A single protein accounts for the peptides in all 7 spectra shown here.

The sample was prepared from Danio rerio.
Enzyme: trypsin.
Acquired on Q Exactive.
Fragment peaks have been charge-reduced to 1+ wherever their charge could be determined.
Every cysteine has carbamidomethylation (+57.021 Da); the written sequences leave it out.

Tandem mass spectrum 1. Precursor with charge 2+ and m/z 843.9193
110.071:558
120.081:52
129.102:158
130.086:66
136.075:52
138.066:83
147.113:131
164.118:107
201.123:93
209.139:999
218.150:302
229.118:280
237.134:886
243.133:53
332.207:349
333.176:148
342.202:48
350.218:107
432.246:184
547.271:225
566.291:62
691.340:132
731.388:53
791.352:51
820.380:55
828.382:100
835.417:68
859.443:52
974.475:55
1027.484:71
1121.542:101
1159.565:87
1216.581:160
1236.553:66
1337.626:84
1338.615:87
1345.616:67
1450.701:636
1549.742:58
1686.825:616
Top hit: HVLTDFDQAIDVDAK
Confidence: 99%
Could also be: none found
Interpreted peaks: 110.071 = immonium H | 120.081 = immonium F | 129.102 = y1-H2O | 130.086 = y1-NH3 | 147.113 = y1 | 201.123 = y2-NH3 | 209.139 = a2 | 218.150 = y2 | 229.118 = internal-ID | 237.134 = b2 | 332.207 = b3-H2O | 333.176 = y3 | 350.218 = b3 | 432.246 = y4 | 547.271 = y5 | 566.291 = b5 | 731.388 = y7 | 828.382 = b7 | 859.443 = y8 | 974.475 = y9 | 1027.484 = b9 | 1121.542 = y10 | 1337.626 = y12 | 1450.701 = y13 | 1686.825 = parent

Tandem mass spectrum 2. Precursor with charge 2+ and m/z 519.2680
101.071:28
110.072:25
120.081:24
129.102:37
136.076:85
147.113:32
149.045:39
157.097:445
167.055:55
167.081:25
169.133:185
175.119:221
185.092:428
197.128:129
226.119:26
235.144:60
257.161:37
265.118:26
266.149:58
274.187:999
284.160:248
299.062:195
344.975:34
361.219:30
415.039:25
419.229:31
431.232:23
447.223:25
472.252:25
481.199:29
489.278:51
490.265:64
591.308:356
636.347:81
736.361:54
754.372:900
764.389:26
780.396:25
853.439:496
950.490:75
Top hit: SPVYTTDVR
Confidence: 99%
Could also be: none found
Interpreted peaks: 136.076 = immonium Y | 157.097 = a2 | 167.081 = b2-H2O | 169.133 = internal-PV-CO | 175.119 = y1 | 185.092 = b2 | 197.128 = internal-PV | 257.161 = y2-NH3 | 265.118 = internal-YT | 266.149 = b3-H2O | 274.187 = y2 | 284.160 = b3 | 419.229 = a4 | 447.223 = b4 | 472.252 = y4-H2O | 490.265 = y4 | 591.308 = y5 | 736.361 = y6-H2O | 754.372 = y6 | 853.439 = y7 | 950.490 = y8

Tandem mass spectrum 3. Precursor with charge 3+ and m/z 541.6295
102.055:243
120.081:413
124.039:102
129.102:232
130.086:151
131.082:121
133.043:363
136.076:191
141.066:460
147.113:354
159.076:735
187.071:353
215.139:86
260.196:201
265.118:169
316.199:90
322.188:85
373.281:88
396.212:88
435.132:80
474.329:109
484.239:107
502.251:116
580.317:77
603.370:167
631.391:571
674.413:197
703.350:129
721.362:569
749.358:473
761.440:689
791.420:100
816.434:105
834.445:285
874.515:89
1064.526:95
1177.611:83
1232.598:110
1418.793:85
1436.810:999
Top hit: GEGTRTFISAETLIK
Confidence: 99%
Could also be: none found
Interpreted peaks: 102.055 = immonium E | 120.081 = immonium F | 129.102 = y1-H2O | 130.086 = y1-NH3 | 147.113 = y1 | 159.076 = a2 | 187.071 = b2 | 215.139 = internal-TL | 260.196 = y2 | 373.281 = y3 | 474.329 = y4 | 502.251 = b10-NH3++ | 603.370 = y5 | 674.413 = y6 | 721.362 = a7 | 749.358 = b7 | 761.440 = y7 | 1232.598 = b12-H2O | 1418.793 = y13-H2O | 1436.810 = y13

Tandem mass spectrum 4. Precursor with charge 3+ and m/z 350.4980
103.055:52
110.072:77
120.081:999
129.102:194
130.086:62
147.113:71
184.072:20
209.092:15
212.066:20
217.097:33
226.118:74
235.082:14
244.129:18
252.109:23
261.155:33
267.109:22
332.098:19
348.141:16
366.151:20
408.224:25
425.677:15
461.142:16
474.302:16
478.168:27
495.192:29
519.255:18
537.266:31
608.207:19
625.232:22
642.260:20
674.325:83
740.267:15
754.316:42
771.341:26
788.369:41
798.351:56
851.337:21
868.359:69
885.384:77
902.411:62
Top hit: FNNHEFNK
Confidence: 99%
Could also be: none found
Interpreted peaks: 110.072 = immonium H | 120.081 = immonium F | 129.102 = y1-H2O | 130.086 = y1-NH3 | 147.113 = y1 | 244.129 = y2-NH3 | 252.109 = internal-NH | 261.155 = y2 | 267.109 = internal-HE | 366.151 = internal-NNH | 408.224 = y3 | 495.192 = internal-NNHE | 519.255 = y4-H2O | 537.266 = y4 | 625.232 = b5-NH3 | 642.260 = b5 | 674.325 = y5 | 771.341 = y6-NH3 | 788.369 = y6 | 885.384 = y7-NH3 | 902.411 = y7

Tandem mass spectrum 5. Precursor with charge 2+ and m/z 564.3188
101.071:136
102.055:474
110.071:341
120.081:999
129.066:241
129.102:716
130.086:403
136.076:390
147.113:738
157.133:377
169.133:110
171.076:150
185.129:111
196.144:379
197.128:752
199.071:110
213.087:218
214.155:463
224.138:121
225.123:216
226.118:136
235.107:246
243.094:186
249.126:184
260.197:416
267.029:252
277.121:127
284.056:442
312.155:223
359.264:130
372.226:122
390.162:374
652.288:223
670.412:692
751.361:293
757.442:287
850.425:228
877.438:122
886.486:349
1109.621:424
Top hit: QIESPDVVLK
Confidence: 99%
Could also be: none found
Interpreted peaks: 101.071 = a1 | 102.055 = immonium E | 129.102 = y1-H2O | 130.086 = y1-NH3 | 147.113 = y1 | 214.155 = a2 | 224.138 = b2-H2O | 225.123 = b2-NH3 | 260.197 = y2 | 312.155 = internal-PDV | 359.264 = y3 | 652.288 = b6-H2O | 670.412 = y6 | 751.361 = b7-H2O | 757.442 = y7 | 850.425 = b8-H2O | 886.486 = y8

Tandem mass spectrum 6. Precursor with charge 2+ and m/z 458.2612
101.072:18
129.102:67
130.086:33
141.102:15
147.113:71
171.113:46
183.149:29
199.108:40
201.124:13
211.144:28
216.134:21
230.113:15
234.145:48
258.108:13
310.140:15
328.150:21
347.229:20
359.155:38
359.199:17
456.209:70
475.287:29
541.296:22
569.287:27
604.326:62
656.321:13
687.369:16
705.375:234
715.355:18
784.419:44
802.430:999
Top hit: IPTEQISK
Confidence: 99%
Could also be: none found
Interpreted peaks: 101.072 = immonium Q | 129.102 = y1-H2O | 130.086 = y1-NH3 | 147.113 = y1 | 171.113 = internal-PT-CO | 183.149 = a2 | 199.108 = internal-PT | 201.124 = internal-IS | 211.144 = b2 | 216.134 = y2-H2O | 230.113 = internal-EQ-CO | 234.145 = y2 | 258.108 = internal-EQ | 310.140 = internal-PTE-H2O | 328.150 = internal-PTE | 347.229 = y3 | 359.155 = internal-TEQ | 456.209 = internal-PTEQ | 475.287 = y4 | 541.296 = a5 | 569.287 = b5 | 604.326 = y5 | 656.321 = internal-PTEQIS | 687.369 = y6-H2O | 705.375 = y6 | 784.419 = y7-H2O | 802.430 = y7

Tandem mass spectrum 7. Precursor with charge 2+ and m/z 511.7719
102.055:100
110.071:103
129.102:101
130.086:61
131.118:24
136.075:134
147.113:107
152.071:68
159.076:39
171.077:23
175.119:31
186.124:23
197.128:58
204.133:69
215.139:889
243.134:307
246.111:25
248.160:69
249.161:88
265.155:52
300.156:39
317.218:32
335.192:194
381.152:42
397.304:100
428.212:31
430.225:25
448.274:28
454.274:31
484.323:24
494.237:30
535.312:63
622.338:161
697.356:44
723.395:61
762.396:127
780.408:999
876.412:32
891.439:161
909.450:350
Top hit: LEGTSSLSTK
Confidence: 99%
Could also be: none found
Interpreted peaks: 102.055 = immonium E | 129.102 = y1-H2O | 130.086 = y1-NH3 | 147.113 = y1 | 159.076 = internal-GT | 215.139 = a2 | 243.134 = b2 | 248.160 = y2 | 300.156 = b3 | 335.192 = y3 | 448.274 = y4 | 535.312 = y5 | 622.338 = y6 | 723.395 = y7 | 762.396 = y8-H2O | 780.408 = y8 | 891.439 = y9-H2O | 909.450 = y9

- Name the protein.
  Apolipoprotein Bb, tandem duplicate 1 isoform X1 (apobb.1, A0A8M2B7H0).